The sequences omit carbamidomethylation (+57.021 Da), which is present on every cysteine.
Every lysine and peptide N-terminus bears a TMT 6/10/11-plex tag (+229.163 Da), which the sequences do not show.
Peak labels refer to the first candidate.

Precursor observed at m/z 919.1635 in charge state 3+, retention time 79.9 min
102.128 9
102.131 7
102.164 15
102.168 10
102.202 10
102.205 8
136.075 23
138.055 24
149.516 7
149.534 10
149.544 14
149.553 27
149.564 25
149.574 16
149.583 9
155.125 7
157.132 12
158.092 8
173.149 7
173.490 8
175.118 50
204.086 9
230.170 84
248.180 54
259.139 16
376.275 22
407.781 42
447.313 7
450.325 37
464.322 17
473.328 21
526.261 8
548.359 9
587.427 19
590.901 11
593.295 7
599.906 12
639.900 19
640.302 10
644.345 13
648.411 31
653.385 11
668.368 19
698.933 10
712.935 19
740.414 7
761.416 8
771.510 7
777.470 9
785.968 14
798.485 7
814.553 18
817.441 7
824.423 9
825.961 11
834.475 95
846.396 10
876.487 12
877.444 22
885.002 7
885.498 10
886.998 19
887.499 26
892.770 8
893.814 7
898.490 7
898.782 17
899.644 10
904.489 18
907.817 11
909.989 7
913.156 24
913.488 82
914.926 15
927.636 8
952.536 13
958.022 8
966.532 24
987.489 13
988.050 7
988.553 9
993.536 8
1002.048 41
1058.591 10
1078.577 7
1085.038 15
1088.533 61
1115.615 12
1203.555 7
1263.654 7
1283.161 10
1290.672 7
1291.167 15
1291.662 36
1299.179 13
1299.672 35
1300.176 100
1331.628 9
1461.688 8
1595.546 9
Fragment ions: 175.12 (y1); 526.26 (y4); 640.30 (y5); 824.42 (y7); 987.49 (y8); 1088.53 (y9); 1203.56 (y10); 1331.63 (y11); 914.93 (y15²⁺); 1085.04 (y18²⁺); 587.43 (b1); 814.55 (b3); 407.78 (b3²⁺); 927.64 (b4); 464.32 (b4²⁺); 590.90 (b6²⁺); 648.41 (b7²⁺); 712.94 (b8²⁺); 834.48 (b10²⁺); 885.00 (b11²⁺); 966.53 (b12²⁺); 1002.05 (b13²⁺); 1058.59 (b14²⁺); 1115.62 (b15²⁺); 158.09 (y1-NH3); 259.14 (y2-NH3); 639.90 (b7-NH3²⁺); 825.96 (b10-NH3²⁺); 876.49 (b11-NH3²⁺); 958.02 (b12-NH3²⁺); 993.54 (b13-NH3²⁺); 899.64 (a4); 913.16 (precursor-H2O³⁺); 913.49 (precursor-NH3³⁺); 136.08 (imm. Y); 230.17 (tag ion); 885.50 (b11²⁺ iso1)
Candidate: KLNIPRDEQDTYAINSYTR
Certainty: confident
PTMs: only the fixed ones | Chemical formula: C115[13C]8H197N31[15N]2O38 | Matched intensity: 48% | Order not fixed by the main ion series: L2-N3, P5-R6, S16-T18

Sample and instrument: organism=Sus scrofa domesticus. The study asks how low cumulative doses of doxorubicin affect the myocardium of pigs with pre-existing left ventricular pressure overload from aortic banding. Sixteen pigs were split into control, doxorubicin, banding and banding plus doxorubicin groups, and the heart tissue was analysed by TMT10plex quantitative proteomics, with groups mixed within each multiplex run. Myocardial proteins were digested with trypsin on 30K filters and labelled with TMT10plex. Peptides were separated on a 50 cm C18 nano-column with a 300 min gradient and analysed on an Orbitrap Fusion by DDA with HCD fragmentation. Recorded for this sample: strain: Large White; material: myocardial tissue. Digestion enzyme: trypsin. How were the spectra acquired? On Orbitrap Fusion, using HCD.